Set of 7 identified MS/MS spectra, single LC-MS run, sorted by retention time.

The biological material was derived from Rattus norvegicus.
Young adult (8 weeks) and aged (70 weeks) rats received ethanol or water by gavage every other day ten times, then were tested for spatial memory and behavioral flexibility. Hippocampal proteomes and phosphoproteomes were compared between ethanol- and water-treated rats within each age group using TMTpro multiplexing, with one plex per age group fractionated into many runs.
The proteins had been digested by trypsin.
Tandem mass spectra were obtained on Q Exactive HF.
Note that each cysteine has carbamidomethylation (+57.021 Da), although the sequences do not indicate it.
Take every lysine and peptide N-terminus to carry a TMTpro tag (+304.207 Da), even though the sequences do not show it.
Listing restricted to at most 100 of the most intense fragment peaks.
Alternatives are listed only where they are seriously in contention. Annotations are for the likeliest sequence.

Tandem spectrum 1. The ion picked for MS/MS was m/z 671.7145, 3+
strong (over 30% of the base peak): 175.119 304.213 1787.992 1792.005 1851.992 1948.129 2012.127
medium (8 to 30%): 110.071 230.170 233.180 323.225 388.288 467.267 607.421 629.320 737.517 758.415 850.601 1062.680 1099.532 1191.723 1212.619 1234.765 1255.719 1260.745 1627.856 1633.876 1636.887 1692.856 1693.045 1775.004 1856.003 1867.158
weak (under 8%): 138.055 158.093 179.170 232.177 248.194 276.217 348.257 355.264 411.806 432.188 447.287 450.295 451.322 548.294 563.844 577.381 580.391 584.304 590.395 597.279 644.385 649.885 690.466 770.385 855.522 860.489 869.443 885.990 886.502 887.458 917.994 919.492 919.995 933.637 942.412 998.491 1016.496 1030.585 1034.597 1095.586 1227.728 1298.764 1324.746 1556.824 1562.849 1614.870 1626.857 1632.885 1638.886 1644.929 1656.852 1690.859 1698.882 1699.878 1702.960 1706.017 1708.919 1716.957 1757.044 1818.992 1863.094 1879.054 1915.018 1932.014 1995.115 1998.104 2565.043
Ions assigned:
175.119: y1 +R
887.458: y7
1016.496: y8 +E
737.517: b1 +K
563.844: b4^2 +M(ox)IE
158.093: y1-17
869.443: y7-18
998.491: y8-18
1212.619: y10-64
933.637: b3-64
1062.680: b4-64
1708.919: b9-17
Best hit: KM(ox)IEDLQNELR [0.90]
PTMs: oxidation on M2; Elemental formula: C74[13C]14H151N19[15N]4O27S; Precursor mass error: -0.2 ppm; Protein match: Structural maintenance of chromosomes protein 5 (Smc5, A0ABK0LTW9); Position in protein: 378-388; Neutral mass: 2012.122 Da

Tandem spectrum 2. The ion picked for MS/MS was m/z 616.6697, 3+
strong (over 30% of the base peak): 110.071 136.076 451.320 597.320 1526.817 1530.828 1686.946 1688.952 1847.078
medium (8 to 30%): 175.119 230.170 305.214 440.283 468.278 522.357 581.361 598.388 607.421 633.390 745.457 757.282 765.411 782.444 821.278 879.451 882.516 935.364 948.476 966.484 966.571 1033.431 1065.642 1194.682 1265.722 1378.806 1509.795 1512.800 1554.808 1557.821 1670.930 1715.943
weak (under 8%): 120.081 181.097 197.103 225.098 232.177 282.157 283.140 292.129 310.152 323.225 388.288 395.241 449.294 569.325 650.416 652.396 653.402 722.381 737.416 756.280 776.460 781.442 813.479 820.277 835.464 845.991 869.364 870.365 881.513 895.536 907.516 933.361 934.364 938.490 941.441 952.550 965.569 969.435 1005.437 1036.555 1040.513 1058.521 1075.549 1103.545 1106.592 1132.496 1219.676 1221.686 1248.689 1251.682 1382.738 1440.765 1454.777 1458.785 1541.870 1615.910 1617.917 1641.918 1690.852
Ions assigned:
451.320: y1 +K
598.388: y2 +F
745.457: y3 +F
882.516: y4 +H
1251.682: y8
468.278: b1 +Y
597.320: b2 +E
765.411: b4 +PA
879.451: b5 +N
966.484: b6 +S
1103.545: b7 +H
581.361: y2-17
948.476: b6-18
440.283: a1
569.325: a2
737.416: a4
938.490: a6
1075.549: a7
283.140: internal-PAN
110.071: immonium H
120.081: immonium F
136.076: immonium Y
305.214: whole tag
Best hit: YEPANSHFFK [0.99]
PTMs: only the fixed ones; Elemental formula: C75[13C]14H128N16[15N]4O22; Precursor mass error: +0.5 ppm; Neutral mass: 1846.987 Da

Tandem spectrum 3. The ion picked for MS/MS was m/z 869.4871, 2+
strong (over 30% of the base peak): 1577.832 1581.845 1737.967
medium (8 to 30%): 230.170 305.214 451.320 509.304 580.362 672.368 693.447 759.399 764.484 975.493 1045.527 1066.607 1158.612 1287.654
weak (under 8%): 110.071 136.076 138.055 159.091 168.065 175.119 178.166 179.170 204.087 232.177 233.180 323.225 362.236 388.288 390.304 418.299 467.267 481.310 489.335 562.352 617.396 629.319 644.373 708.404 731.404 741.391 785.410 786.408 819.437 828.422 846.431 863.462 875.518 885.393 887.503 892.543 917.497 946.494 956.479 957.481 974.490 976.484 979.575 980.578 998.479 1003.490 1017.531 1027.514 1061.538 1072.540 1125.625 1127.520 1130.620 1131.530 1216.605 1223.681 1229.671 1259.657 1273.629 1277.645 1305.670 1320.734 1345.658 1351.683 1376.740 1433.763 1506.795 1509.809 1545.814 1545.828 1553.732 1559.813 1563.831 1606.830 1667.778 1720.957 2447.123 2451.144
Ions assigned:
451.320: y1 +K
580.362: y2 +E
693.447: y3 +I
764.484: y4 +A
892.543: y5 +Q
979.575: y6 +S
1066.607: y7 +S
1229.671: y8 +Y
1376.740: y9 +F
362.236: b1 +G
509.304: b2 +F
672.368: b3 +Y
759.399: b4 +S
846.431: b5 +S
974.490: b6 +Q
1045.527: b7 +A
1158.612: b8 +I
1287.654: b9 +E
562.352: y2-18
875.518: y5-17
741.391: b4-18
828.422: b5-18
956.479: b6-18
1027.514: b7-18
481.310: a2
644.373: a3
731.404: a4
946.494: a6
1017.531: a7
1130.620: a8
1259.657: a9
1737.967: p
136.076: immonium Y
305.214: whole tag
975.493: b6+i
980.578: y6+i
Best hit: GFYSSQAIEK [0.99]
PTMs: only the fixed ones; Elemental formula: C67[13C]14H126N14[15N]4O23; Precursor mass error: +0.1 ppm; Protein match: SMCR8-C9orf72 complex subunit (Smcr8, D3ZJR6); Position in protein: 223-232; Neutral mass: 1736.960 Da

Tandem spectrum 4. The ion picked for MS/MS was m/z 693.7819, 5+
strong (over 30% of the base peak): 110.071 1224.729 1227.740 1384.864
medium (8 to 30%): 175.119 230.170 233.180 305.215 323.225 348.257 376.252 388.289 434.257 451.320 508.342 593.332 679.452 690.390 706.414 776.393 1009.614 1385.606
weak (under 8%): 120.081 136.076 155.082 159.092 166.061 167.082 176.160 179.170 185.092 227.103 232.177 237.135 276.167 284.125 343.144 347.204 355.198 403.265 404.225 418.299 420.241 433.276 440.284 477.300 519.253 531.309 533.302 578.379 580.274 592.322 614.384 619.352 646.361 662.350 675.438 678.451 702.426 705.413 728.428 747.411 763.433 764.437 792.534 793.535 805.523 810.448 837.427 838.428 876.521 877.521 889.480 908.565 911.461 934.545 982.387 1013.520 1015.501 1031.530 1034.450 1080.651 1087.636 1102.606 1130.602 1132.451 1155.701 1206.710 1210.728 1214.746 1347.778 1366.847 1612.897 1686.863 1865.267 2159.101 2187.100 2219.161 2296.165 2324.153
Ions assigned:
175.119: y1 +R
276.167: y2 +T
805.523: y4 +KP
403.265: y4^2
1612.897: y12
434.257: b1 +E
531.309: b2 +P
662.350: b3 +M
776.393: b4 +N
889.480: b5 +L
305.215: whole tag
Best hit: EPMNLASQMNKPGIQEPADKPTR [0.90]
PTMs: only the fixed ones; Elemental formula: C131[13C]21H253N35[15N]6O45S2; Precursor mass error: -0.2 ppm; Protein match: Protein SCAI (Scai, A0A8I6GB80); Position in protein: 308-330; Neutral mass: 3463.873 Da

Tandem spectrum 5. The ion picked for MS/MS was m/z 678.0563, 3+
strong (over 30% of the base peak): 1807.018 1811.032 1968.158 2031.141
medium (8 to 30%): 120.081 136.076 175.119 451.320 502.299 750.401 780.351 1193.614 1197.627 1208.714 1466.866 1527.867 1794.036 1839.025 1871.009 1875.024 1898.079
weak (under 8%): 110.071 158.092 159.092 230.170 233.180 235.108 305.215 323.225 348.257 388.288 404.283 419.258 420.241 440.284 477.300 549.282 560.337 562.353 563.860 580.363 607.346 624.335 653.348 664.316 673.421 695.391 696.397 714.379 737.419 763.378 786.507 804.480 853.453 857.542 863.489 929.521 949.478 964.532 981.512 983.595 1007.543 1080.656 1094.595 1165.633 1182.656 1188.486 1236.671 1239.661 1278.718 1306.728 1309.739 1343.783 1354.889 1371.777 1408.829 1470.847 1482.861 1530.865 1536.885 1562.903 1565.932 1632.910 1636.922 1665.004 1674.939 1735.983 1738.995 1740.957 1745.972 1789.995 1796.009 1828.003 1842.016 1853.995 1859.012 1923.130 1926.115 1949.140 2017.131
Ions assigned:
175.119: y1 +R
502.299: y4 +VVE
714.379: y6 +PD
1182.656: y10
1408.829: y12 +LL
477.300: b2 +TA
624.335: b3 +M(ox)
737.419: b4 +L
1530.865: b11
929.521: b14^2 +VVE
158.092: y1-17
853.453: y7-17
981.512: y8-17
1094.595: y9-17
1165.633: y10-17
1278.718: y11-17
1562.903: y14-64
560.337: b3-64
673.421: b4-64
786.507: b5-64
857.542: b6-64
1466.866: b11-64
1565.932: b12-64
1665.004: b13-64
1794.036: b14-64
305.215: whole tag
Best hit: TAM(ox)LLALQRPDVVER [0.90]
PTMs: oxidation on M3; Elemental formula: C82[13C]7H155N23[15N]2O26S; Precursor mass error: -0.0 ppm; Neutral mass: 2031.147 Da

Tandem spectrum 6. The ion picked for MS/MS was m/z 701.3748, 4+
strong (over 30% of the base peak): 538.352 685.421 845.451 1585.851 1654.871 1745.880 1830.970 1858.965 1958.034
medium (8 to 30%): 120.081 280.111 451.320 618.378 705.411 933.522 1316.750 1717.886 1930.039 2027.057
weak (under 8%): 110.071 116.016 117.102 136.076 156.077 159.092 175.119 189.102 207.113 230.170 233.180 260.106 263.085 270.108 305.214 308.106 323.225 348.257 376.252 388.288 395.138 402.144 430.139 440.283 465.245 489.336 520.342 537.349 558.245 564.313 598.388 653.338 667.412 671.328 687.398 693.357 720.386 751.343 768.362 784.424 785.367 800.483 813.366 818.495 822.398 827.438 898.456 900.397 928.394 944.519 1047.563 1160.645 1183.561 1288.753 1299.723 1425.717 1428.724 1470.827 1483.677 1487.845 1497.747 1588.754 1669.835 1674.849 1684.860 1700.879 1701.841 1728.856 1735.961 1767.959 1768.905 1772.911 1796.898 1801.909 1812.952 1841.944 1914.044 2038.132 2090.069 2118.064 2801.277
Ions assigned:
451.320: y1 +K
538.352: y2 +S
685.421: y3 +F
845.451: y4 +C
944.519: y5 +V
376.252: b1 +A
489.336: b2 +L
618.378: b3 +E
705.411: b4 +S
818.495: b5 +L
933.522: b6 +D
1047.563: b7 +N
1160.645: b8 +L
1316.750: b9 +R
1470.827: b11 +PG
1585.851: b12 +D
1745.880: b13 +C
1858.965: b14 +I
1958.034: b15 +V
2118.064: b16 +C
520.342: y2-18
667.412: y3-18
827.438: y4-18
687.398: b4-18
800.483: b5-18
1299.723: b9-17
784.424: b12-18^2
1728.856: b13-17
1841.944: b14-17
348.257: a1
1288.753: a9
1717.886: a13
1830.970: a14
1930.039: a15
2090.069: a16
260.106: internal-VC
270.108: internal-PGD
280.111: internal-CF-28
308.106: internal-CF
395.138: internal-CFS
430.139: internal-PGDC
120.081: immonium F
305.214: whole tag
Best hit: ALESLDNLRPGDCIVCFSK [0.99]
PTMs: only the fixed ones; Elemental formula: C109[13C]14H202N28[15N]4O37S2; Precursor mass error: -0.0 ppm; Protein match: ATP-dependent RNA helicase SUPV3L1, mitochondrial (Supv3l1, Q5EBA1); Position in protein: 357-375; Neutral mass: 2801.470 Da

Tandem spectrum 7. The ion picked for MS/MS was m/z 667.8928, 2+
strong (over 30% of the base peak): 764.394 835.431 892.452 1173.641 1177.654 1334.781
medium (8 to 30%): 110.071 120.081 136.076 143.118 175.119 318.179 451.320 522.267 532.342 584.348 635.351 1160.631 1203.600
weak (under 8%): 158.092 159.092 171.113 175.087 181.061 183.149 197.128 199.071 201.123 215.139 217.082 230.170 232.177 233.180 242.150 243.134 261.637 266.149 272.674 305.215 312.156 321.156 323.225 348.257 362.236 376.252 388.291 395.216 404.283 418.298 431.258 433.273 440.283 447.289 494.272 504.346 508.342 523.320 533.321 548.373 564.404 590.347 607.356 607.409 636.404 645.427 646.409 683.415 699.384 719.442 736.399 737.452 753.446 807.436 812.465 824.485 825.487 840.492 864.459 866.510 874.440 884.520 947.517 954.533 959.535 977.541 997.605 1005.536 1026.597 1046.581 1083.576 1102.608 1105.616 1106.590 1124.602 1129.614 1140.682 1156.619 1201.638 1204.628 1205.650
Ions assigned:
175.119: y1 +R
699.384: y5
812.465: y6 +L
959.535: y7 +F
376.252: b1 +A
523.320: b2 +F
636.404: b3 +L
737.452: b4 +T
884.520: b5 +F
997.605: b6 +L
158.092: y1-17
321.156: y2-17
719.442: b4-18
866.510: b5-18
348.257: a1
1334.781: p
120.081: immonium F
136.076: immonium Y
305.215: whole tag
Best hit: AFLTFLYR [0.90]
PTMs: only the fixed ones; Elemental formula: C60[13C]7H100N12[15N]2O14; Precursor mass error: -0.6 ppm; Protein match: DENN domain containing 4B (Dennd4b, F1LTT7); Position in protein: 343-350; Neutral mass: 1333.771 Da